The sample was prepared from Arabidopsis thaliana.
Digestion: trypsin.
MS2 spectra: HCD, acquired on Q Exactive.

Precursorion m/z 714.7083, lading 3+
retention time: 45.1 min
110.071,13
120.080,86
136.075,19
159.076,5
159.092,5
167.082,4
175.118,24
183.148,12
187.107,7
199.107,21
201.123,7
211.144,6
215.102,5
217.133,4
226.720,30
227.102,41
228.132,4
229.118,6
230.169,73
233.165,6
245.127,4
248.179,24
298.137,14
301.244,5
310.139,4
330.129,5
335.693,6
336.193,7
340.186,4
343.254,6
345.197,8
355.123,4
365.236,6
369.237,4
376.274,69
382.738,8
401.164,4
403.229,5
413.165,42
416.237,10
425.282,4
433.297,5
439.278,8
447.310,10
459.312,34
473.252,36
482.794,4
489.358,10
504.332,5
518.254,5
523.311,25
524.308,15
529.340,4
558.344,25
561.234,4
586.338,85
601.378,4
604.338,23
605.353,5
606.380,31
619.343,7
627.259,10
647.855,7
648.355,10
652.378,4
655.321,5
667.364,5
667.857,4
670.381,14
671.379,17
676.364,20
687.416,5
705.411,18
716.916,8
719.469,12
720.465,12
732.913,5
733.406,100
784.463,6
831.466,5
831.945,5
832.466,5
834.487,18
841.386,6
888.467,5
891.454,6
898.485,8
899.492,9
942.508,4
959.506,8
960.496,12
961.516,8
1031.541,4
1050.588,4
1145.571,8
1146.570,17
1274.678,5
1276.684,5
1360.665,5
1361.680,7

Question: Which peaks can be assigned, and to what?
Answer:
376.274  y1
523.311  y2
670.381  y3
335.693  y3^2
898.485  y5
345.197  b1
416.237  b2
473.252  b3
586.338  b4
733.406  b5
959.506  b7
1145.571  b9
459.312  y2-CH4SO
606.380  y3-CH4SO
652.378  y3-H2O
719.469  y4-CH4SO
834.487  y5-CH4SO
558.344  a4
705.411  a5
298.137  internal PEA
330.129  internal DVD
401.164  internal ADVD
413.165  internal PEAD
627.259  internal PEADVD
120.080  immonium F
230.169  whole tag
524.308  y2 isotope
899.492  y5 isotope

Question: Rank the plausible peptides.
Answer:
* (+229.16)-DAGIFPEADVDLFM(+15.99)K(+229.16), probability 0.99

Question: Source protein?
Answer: ABC transporter G family member 35 (ABCG35, Q7PC86), residues 289 to 303; it is shared, with other genes numbering 5.